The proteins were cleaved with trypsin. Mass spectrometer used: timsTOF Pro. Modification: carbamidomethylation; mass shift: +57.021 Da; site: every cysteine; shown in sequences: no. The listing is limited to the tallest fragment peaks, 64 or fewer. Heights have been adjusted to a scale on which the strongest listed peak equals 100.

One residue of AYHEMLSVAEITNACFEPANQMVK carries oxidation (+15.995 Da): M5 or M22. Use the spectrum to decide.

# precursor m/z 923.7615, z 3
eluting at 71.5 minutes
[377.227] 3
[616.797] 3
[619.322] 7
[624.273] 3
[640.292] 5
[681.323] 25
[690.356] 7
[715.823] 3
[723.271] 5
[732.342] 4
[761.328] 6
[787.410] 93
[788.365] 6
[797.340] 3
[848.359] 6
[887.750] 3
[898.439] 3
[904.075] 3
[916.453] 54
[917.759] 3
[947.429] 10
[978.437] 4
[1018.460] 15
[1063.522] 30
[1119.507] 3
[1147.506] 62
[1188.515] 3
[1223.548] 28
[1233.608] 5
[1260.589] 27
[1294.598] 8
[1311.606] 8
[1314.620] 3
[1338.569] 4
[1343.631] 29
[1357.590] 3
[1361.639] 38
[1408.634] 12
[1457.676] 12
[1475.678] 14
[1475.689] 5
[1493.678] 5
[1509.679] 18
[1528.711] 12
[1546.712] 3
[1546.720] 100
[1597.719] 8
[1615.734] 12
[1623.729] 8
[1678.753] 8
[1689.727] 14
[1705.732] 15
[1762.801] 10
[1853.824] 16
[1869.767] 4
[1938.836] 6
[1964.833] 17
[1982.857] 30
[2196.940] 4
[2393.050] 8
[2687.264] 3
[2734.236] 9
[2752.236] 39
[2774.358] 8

The signal assigned to y7+ at 787.410, b10+ at 1147.506 and b14+ at 1546.720 is compatible with M5 and not with M22. The modification is assigned to M5: AYHEM(ox)LSVAEITNACFEPANQMVK.

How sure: high
Matched peaks: 619.322 y5+, 690.356 y6+, 787.410 y7+, 916.453 y8+, 1063.522 y9+, 1223.548 y10+, 1294.598 y11+, 1408.634 y12+, 1509.679 y13+, 761.328 b6+, 848.359 b7+, 947.429 b8+, 1018.460 b9+, 1147.506 b10+, 1260.589 b11+, 1361.639 b12+, 681.323 b12++, 1475.678 b13+, 1546.720 b14+, 1853.824 b16+, 1982.857 b17+, 2393.050 b21+, 898.439 y8-H2O+, 1343.631 b12-H2O+, 1457.676 b13-H2O+, 1528.711 b14-H2O+, 1689.727 b15-NH3+, 1964.833 b17-H2O+, 1188.515 b21-NH3++, 1119.507 a10+, 917.759 parent-H2O+++